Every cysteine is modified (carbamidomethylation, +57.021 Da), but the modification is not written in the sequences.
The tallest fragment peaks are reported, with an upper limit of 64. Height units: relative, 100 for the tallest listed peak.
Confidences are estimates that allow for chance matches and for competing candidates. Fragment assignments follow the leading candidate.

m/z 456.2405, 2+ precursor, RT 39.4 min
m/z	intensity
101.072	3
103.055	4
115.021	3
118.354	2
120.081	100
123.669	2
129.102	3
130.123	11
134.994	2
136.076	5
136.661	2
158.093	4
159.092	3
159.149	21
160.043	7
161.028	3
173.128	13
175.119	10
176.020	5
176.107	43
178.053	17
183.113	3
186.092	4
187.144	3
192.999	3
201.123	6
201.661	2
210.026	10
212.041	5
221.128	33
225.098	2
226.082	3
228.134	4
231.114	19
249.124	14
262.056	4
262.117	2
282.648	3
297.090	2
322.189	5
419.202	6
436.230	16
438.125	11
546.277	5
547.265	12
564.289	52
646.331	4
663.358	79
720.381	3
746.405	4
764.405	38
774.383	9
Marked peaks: imm(Q) = 101.072; imm(F) = 120.081; y1-NH3 = 158.093; int TV-CO = 173.128; y1 = 175.119; int TV-H2O = 183.113; int TV = 201.123; a2 = 221.128; int VQ = 228.134; b2-H2O = 231.114; b2 = 249.124; int NF = 262.117; y4²⁺ = 282.648; y2 = 322.189; y3-NH3 = 419.202; y3 = 436.230; y4-H2O = 546.277; y4-NH3 = 547.265; y4 = 564.289; y5-NH3 = 646.331; y5 = 663.358; y6 = 764.405
Candidate: FTVQNFR, confident, 99%
PTMs: none
Formula: C42H62N12O11
Error: +0.4 ppm
Bond coverage: 6 of 6
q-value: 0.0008
Neutral mass: 910.466 Da

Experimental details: The peptides come from proteins digested with trypsin. Peptides were fragmented with HCD and the spectra were recorded on Q Exactive.